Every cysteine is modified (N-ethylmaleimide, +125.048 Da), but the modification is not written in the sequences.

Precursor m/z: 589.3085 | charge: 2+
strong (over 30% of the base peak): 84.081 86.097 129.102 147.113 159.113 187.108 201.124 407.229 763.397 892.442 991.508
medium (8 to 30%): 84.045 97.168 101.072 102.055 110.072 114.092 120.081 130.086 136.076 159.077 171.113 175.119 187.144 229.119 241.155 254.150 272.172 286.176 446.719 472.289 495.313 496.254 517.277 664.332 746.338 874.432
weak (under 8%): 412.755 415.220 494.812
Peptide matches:
#1 SVVEVEQPYK - confident, 99%
Modifications: none; Intensity explained: 73%; Bond coverage: 6 of 9; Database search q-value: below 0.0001; Neutral mass: 1176.602 Da
Annotation: a(2) at 159.113 | b(2) at 187.108 | y(8) at 991.508 | y(7) at 892.442 | y(1)-H2O at 129.102 | y(6) at 763.397 | internal-VE-CO at 201.124 | y(3) at 407.229 | y(1) at 147.113 | immonium K-NH3 at 84.081 | internal-VE at 229.119 | y(5) at 664.332 | y(1)-NH3 at 130.086 | immonium Y at 136.076 | immonium E at 102.055 | y(7)-H2O at 874.432 | b(3) at 286.176 | immonium Q at 101.072 | immonium E-H2O at 84.045 | y(8)²⁺ at 496.254 | y(7)²⁺ at 446.719 | y(4)-H2O at 517.277 | b(4) at 415.220

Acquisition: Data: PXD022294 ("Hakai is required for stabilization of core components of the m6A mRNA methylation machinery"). Taxonomy: Drosophila melanogaster. The proteins were cleaved with trypsin. The measurements used Q Exactive Plus as the mass spectrometer and HCD for fragmentation.